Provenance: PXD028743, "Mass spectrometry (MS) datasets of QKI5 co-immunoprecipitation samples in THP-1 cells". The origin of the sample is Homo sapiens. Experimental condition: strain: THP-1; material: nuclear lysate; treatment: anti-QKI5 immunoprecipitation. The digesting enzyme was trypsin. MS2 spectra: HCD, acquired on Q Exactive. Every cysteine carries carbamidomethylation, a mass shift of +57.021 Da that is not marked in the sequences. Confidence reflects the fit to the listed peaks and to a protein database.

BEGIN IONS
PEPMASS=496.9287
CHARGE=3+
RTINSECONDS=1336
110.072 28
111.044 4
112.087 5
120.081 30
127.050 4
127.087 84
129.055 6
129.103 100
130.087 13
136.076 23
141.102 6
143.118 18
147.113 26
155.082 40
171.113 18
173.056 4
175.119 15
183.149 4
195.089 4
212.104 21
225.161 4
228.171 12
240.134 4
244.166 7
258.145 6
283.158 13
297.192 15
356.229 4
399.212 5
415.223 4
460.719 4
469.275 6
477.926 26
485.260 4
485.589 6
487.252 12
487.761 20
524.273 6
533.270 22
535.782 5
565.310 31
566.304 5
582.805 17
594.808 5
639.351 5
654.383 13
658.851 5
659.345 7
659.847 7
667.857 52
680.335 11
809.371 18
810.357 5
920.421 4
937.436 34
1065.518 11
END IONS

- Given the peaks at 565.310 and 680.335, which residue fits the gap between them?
  They sit 115.025 apart, and that matches aspartate (D) (residue mass 115.027).

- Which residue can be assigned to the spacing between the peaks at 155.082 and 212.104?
  Measured gap 57.022 versus residue mass 57.021: a match to glycine (G).

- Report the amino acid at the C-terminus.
  It is lysine (K).

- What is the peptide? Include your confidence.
  GPGLVKQEDFRDK [99%]

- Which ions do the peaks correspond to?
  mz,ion
112.087,immonium R-NH3
120.081,immonium F
127.087,a2
129.103,y1-H2O
130.087,y1-NH3
143.118,internal-GL-CO
147.113,y1
155.082,b2
171.113,internal-GL
212.104,b3
228.171,internal-VK
283.158,y4²⁺
356.229,internal-VKQ
477.926,y12³⁺
533.270,y8²⁺
565.310,y4
582.805,y9²⁺
639.351,y10²⁺
658.851,y11-H2O²⁺
659.345,y11-NH3²⁺
659.847,y11-NH3²⁺ M+1
667.857,y11²⁺
680.335,y5
809.371,y6
920.421,y7-NH3
937.436,y7